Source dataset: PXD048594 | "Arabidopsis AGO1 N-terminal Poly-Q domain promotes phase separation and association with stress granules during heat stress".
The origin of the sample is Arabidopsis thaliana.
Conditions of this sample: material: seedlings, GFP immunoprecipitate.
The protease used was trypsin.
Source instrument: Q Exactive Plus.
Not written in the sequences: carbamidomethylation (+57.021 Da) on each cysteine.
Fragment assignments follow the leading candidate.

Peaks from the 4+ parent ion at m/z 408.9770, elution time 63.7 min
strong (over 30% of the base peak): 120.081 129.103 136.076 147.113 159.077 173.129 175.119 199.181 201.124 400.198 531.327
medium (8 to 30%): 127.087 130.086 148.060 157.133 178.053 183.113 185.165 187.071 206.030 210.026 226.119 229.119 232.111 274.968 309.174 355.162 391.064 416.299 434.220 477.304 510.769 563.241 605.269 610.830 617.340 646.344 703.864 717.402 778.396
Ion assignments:
y(1): 147.113
y(4): 477.304
y(7): 778.396
y(9)^2: 510.769
y(11)^2: 610.830
y(12)^2: 646.344
y(13)^2: 703.864
y(1)-H2O: 129.103
y(1)-NH3: 130.086
a(2): 199.181
Proposed peptides:
- ILDASLNKDADKTTK 99%
Modified residues: none | Formula: C69H121N19O26 | Intensity explained: 30% | Bond coverage: 7 of 14 | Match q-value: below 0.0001 | Measured neutral mass: 1631.879 Da | Residues whose order the peaks leave open: S5-L6, N7-K8, D9-D11, K12-T14